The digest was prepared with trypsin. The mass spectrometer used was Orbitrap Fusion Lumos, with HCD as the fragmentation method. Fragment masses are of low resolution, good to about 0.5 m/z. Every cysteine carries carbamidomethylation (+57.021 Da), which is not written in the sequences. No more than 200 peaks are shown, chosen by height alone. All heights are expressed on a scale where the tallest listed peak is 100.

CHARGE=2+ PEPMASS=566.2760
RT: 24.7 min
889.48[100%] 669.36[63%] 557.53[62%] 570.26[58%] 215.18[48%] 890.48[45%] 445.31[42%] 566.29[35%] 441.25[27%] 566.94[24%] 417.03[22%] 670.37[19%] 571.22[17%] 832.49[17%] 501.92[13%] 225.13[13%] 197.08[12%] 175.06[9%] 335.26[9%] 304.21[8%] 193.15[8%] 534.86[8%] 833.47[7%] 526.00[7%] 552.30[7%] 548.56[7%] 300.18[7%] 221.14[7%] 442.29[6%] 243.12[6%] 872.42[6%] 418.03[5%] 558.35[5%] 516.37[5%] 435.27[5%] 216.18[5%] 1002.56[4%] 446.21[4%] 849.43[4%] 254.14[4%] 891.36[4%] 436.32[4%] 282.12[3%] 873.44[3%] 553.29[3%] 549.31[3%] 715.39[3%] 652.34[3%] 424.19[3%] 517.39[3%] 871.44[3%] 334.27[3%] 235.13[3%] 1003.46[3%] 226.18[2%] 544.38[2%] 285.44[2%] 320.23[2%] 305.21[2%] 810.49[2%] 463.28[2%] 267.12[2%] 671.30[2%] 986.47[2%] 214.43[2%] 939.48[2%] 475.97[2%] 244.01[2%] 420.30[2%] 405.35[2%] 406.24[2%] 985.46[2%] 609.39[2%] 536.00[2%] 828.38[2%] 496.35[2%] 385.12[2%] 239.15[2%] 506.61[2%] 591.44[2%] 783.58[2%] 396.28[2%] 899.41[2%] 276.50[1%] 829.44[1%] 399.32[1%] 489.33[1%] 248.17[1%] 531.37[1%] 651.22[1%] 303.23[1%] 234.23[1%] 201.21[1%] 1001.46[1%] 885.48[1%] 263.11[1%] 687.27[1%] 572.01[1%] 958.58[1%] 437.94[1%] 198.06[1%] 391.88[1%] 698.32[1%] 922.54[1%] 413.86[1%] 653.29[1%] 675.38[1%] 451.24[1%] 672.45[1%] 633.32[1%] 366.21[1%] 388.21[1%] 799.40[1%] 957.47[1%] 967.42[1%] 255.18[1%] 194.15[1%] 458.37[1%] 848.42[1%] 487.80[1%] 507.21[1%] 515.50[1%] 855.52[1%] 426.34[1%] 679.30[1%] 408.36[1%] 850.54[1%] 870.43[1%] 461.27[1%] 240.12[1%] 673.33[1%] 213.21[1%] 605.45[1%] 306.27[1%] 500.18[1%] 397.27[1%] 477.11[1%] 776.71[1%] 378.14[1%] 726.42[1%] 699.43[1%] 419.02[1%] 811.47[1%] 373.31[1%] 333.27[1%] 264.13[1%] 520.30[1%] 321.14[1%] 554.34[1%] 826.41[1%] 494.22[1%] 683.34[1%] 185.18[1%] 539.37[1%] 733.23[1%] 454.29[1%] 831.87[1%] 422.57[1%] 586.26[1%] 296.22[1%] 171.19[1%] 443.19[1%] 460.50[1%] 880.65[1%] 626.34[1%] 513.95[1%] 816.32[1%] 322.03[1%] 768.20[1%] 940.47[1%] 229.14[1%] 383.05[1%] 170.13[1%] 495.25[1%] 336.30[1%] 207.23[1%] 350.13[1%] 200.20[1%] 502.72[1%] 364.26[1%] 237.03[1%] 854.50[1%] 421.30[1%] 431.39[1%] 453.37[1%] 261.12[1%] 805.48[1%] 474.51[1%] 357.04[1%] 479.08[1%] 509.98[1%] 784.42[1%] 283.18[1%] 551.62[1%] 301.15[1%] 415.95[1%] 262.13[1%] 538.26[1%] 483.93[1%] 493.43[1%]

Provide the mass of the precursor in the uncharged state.
1130.537 Da, which is the difference m/z − 1.00728 multiplied by 2.

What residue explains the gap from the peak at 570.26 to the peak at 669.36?
The step is 99.10; valine (V) has residue mass 99.07 and matches it.

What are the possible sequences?
ELGYVEHER (prob. 99%)

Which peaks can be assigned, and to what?
175.06: y1 +R; 304.21: y2 +E; 441.25: y3 +H; 570.26: y4 +E; 669.36: y5 +V; 335.26: y5 2+; 832.49: y6 +Y; 417.03: y6 2+; 889.48: y7 +G; 445.31: y7 2+; 1002.56: y8 +L; 501.92: y8 2+; 243.12: b2 +EL; 300.18: b3 +G; 463.28: b4 +Y; 424.19: y3-NH3; 552.30: y4-H2O; 652.34: y5-NH3; 871.44: y7-H2O; 872.42: y7-NH3; 225.13: b2-H2O; 282.12: b3-H2O; 544.38: b5-H2O; 810.49: b7-H2O; 215.18: a2; 435.27: a4; 557.53: prec-H2O 2+; 442.29: y3 iso1; 571.22: y4 iso1; 653.29: y5-NH3 iso1; 670.37: y5 iso1; 811.47: b7-H2O iso1; 833.47: y6 iso1; 873.44: y7-NH3 iso1; 890.48: y7 iso1; 1003.46: y8 iso1